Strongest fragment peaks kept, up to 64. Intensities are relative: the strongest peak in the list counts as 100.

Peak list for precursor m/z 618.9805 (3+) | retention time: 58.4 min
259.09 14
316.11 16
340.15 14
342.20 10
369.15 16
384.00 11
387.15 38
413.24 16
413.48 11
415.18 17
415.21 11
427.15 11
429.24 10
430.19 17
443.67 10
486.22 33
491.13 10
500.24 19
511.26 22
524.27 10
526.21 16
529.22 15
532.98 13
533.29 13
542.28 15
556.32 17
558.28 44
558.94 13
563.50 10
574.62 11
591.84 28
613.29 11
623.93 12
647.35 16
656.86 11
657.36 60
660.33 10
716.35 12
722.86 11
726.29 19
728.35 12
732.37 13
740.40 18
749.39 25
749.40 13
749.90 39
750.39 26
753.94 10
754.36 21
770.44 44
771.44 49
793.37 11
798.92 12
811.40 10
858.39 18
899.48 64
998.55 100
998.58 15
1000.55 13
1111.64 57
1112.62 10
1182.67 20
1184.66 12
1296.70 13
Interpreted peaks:
429.24  y4
558.28  y5 +E
657.36  y6 +V
770.44  y7 +L
899.48  y8 +E
998.55  y9 +V
1111.64  y10 +I
556.32  y10++
1182.67  y11 +A
591.84  y11++
749.39  y14++ +GEE
798.92  y15++ +V
259.09  b2 +EE
415.18  b4 +VG
647.35  y12-H2O++
740.40  y14-H2O++
340.15  b3-H2O
526.21  b5-H2O
726.29  b7-H2O
316.11  internal-GEE
342.20  internal-IVE
387.15  internal-GEEA
413.24  internal-EAIV
Plausible peptides:
- EEVGEEAIVELVEN(-nh3)GKK - medium
Observed mass: 1853.920 Da

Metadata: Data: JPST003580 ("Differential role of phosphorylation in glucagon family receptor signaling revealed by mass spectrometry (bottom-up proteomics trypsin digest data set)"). Species: Homo sapiens. The enzyme used for digestion was trypsin.